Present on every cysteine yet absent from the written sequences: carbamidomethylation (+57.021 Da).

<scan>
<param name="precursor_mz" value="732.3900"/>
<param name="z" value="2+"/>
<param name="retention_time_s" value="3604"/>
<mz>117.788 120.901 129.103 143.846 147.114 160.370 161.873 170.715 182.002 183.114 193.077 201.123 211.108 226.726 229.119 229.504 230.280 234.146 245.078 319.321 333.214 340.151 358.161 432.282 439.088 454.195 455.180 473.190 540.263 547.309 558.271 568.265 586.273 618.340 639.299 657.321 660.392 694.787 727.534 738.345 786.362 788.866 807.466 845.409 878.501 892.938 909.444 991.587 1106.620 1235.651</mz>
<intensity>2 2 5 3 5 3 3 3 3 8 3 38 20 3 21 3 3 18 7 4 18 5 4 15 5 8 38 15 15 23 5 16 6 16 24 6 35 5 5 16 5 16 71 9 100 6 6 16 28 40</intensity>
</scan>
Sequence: EVQ(deam)DLAFLDVVSK (fairly high, 90%)
Mods: deamidation on Q3
Elemental formula: C66H106N14O23
Mass error: +6.8 ppm
Matched intensity: 81%
From protein: Rap1 GTPase-GDP dissociation stimulator 1 (RAP1GDS1, P52306)
Neutral mass: 1462.765 Da
What each peak is:
y1-H2O	129.103
y1	147.114
a2	201.123
b2-H2O	211.108
b2	229.119
y2	234.146
int Q(deam)D	245.078
y3	333.214
b3-H2O	340.151
b3	358.161
y4	432.282
b4-H2O	455.180
b4	473.190
y5	547.309
b5-H2O	568.265
b5	586.273
y11++	618.340
b6-H2O	639.299
y6	660.392
b7-H2O	786.362
y7	807.466
y8	878.501
y9	991.587
y10	1106.620
y11	1235.651

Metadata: The sample material stems from Homo sapiens. The proteins were cleaved with trypsin. Dissociation method: HCD.